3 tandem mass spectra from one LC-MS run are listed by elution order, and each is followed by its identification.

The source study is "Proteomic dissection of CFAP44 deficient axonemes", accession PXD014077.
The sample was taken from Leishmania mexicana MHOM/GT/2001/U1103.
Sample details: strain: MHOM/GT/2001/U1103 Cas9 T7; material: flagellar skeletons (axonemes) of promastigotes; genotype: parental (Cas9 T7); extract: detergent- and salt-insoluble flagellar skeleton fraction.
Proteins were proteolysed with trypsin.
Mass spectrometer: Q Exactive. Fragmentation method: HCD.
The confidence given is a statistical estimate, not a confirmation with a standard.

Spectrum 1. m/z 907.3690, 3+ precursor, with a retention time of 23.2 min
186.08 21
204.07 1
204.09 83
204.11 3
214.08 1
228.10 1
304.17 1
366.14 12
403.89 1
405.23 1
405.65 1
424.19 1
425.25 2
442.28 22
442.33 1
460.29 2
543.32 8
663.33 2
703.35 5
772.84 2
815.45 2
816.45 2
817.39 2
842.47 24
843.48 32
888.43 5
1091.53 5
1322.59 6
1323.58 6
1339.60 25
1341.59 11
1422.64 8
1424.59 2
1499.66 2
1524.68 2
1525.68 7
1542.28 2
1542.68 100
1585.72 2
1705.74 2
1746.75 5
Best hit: GSSGYAN(HexNAc2Hex6)C(cam)TPGLR selected as M+2 (0.90)
Elemental formula: C106H172N20O60S; Calculated monoisotopic mass: 2717.0743 Da; Matched intensity: 67%; Bonds covered: 5 of 12; Order taken from the database: G1-Y5, P10-R13
Peak annotations: 442.28 is y4; 543.32 is y5; 703.35 is y6; 817.39 is y7; 888.43 is y8; 425.25 is y4-NH3; 214.08 is b3-H2O; 186.08 is HexNAc-H2O oxonium; 204.09 is HexNAc oxonium; 366.14 is HexHexNAc oxonium; 1339.60 is Y0; 1542.68 is Y1

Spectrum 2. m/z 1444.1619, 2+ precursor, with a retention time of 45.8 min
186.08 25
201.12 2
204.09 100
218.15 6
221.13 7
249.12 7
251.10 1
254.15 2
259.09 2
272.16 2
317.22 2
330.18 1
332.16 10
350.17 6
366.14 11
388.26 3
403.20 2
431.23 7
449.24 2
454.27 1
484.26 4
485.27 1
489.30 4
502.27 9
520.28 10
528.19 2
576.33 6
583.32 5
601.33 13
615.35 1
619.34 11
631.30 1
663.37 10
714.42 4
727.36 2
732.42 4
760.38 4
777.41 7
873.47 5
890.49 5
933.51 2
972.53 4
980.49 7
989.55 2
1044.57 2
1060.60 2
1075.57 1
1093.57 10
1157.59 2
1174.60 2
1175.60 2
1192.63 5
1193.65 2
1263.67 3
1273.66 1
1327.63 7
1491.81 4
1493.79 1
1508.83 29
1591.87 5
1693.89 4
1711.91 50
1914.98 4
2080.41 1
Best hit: TFTVAVIN(HexNAc2Hex6)SSTAVAK (0.90)
Elemental formula: C119H199N19O62; Calculated monoisotopic mass: 2886.3003 Da; Matched intensity: 84%; Bonds covered: 12 of 14; Order taken from the database: T1-F2, A14-K15
Peak annotations: 218.15 is y2; 317.22 is y3; 388.26 is y4; 489.30 is y5; 576.33 is y6; 663.37 is y7; 777.41 is y8; 890.49 is y9; 989.55 is y10; 1060.60 is y11; 249.12 is b2; 350.17 is b3; 449.24 is b4; 520.28 is b5; 619.34 is b6; 732.42 is b7; 933.51 is b9; 1192.63 is b12; 201.12 is y2-NH3; 760.38 is y8-NH3; 873.47 is y9-NH3; 972.53 is y10-NH3; 332.16 is b3-H2O; 431.23 is b4-H2O; 502.27 is b5-H2O; 601.33 is b6-H2O; 714.42 is b7-H2O; 1174.60 is b12-H2O; 1175.60 is b12-NH3; 221.13 is a2; 186.08 is HexNAc-H2O oxonium; 204.09 is HexNAc oxonium; 366.14 is HexHexNAc oxonium; 528.19 is Hex2HexNAc oxonium; 1508.83 is Y0; 1711.91 is Y1; 1914.98 is Y2; 254.15 is int. TVA-H2O; 272.16 is int. TVA

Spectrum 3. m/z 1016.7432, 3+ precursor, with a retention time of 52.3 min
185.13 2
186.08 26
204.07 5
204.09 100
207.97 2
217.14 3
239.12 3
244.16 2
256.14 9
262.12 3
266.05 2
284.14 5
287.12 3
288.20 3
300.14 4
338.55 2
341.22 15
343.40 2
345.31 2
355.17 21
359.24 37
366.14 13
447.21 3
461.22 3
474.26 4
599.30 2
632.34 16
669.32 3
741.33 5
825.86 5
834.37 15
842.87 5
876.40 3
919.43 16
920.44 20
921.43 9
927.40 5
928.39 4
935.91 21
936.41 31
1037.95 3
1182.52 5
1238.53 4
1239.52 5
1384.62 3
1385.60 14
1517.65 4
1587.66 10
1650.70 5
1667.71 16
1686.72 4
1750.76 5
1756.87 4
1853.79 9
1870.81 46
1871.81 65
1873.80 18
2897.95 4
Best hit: WPAMFC(cam)N(HexNAc2Hex6)ESADAIR selected as M+2 (0.90)
Elemental formula: C124H192N22O62S2; Calculated monoisotopic mass: 3045.1989 Da; Matched intensity: 68%; Bonds covered: 8 of 13; Order taken from the database: F5-E8, S9-A10, I13-R14
Peak annotations: 288.20 is y2; 359.24 is y3; 474.26 is y4; 632.34 is y6; 1182.52 is y10; 741.33 is y13(2+); 284.14 is b2; 355.17 is b3; 256.14 is a2; 186.08 is HexNAc-H2O oxonium; 204.09 is HexNAc oxonium; 366.14 is HexHexNAc oxonium; 834.37 is Y0(2+); 935.91 is Y1(2+); 1667.71 is Y0; 1870.81 is Y1; 185.13 is int. AI; 300.14 is int. PAM; 447.21 is int. PAMF; 936.41 is Y1(2+) isotope; 1871.81 is Y1 isotope